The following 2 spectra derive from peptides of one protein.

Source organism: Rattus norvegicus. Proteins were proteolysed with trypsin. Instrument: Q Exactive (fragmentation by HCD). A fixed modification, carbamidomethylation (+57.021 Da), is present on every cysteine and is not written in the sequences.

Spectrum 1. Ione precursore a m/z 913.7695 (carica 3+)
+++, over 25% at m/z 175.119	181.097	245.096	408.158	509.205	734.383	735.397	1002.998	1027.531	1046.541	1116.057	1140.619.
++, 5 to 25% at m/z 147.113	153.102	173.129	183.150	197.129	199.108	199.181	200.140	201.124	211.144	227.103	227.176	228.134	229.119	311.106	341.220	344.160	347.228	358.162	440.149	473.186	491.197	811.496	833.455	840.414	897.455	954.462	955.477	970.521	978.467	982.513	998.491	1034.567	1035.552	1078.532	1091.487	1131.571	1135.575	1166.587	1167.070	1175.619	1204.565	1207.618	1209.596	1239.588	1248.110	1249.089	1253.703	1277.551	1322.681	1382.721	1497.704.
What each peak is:
y1 175.119
b2-CH4SO 181.097
int(PL-CO) 183.150
int(VP) 197.129
int(TP) 199.108
int(LL-CO) 199.181
int(DI-CO) 201.124
int(PL) 211.144
int(PE) 227.103
int(LL) 227.176
int(DI) 229.119
b2 245.096
int(M[Oxidation]Y) 311.106
b3-CH4SO 344.160
b3 408.158
b4-H2O 491.197
b4 509.205
y6 734.383
y7 833.455
y14++ 840.414
y16++ 954.462
y8 970.521
y17++ 1002.998
y9 1027.531
y19++ 1116.057
y10 1140.619
y20++ 1166.587
y21-NH3++ 1239.588
y21++ 1248.110
y11 1253.703
y12 1382.721
Rank 1: PM[Oxidation]YTPEPDICHELLGHVPLFSDR
Match probability: 90%
Other contenders: P[Oxidation]MYTPEPDICHELLGHVPLFSDR, 10%

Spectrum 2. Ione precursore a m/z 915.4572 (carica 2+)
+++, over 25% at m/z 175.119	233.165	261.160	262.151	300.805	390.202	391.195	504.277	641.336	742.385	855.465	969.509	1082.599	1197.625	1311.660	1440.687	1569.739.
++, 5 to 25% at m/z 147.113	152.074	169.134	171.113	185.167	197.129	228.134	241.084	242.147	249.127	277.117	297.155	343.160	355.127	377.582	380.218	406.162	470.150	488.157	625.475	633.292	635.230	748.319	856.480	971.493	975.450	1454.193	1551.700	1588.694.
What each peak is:
y1 175.119
int(IN) 228.134
a2 233.165
b2 261.160
y2 262.151
int(FE) 277.117
int(NDI) 343.160
b3 390.202
y3 391.195
int(FEE) 406.162
y4 504.277
b5 633.292
y5 641.336
y6 742.385
b6 748.319
y7 855.465
y8 969.509
b8 975.450
y9 1082.599
y10 1197.625
y11 1311.660
y12 1440.687
y13 1569.739
Rank 1: LFEENDINLTHIESR
Match probability: 99%

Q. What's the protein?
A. Phenylalanine-4-hydroxylase (Pah, P04176).

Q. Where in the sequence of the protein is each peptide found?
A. LFEENDINLTHIESR (54-68), PMYTPEPDICHELLGHVPLFSDR (275-297).

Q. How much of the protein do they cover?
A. 38 out of 453 residues (8%).